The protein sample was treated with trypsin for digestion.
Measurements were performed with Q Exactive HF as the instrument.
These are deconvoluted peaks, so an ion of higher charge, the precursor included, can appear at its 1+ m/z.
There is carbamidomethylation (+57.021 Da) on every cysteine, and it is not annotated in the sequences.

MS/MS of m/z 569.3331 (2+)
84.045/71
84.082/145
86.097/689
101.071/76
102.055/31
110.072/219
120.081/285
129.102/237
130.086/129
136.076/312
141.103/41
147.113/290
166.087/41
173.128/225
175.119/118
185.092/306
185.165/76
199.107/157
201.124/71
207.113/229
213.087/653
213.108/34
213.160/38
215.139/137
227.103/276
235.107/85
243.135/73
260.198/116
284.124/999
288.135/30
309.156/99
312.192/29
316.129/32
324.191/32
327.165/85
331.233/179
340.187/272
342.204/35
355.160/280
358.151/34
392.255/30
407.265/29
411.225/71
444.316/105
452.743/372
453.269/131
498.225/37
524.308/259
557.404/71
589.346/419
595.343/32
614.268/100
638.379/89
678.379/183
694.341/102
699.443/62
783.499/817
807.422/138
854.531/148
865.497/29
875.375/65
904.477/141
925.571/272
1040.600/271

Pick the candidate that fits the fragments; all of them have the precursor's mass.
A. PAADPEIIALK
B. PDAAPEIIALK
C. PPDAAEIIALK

B

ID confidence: fairly high, 90%
What each peak is: y1 147.113, y2 260.198, y3 331.233, y4 444.316, y5 557.404, y7 783.499, y7++ 392.255, y8 854.531, y9 925.571, y10 1040.600, b2 213.087, b3 284.124, b4 355.160, b7 694.341, b8 807.422, y1-H2O 129.102, y1-NH3 130.086, a2 185.092, a4 327.165, internal-PE-CO 199.107, internal-EI-CO 215.139, internal-PE 227.103, internal-EI 243.135, internal-PEI 340.187, internal-APEI 411.225, internal-PEII 453.269, internal-PEIIA 524.308, immonium E-H2O 84.045, immonium K-NH3 84.082, immonium L/I 86.097, immonium E 102.055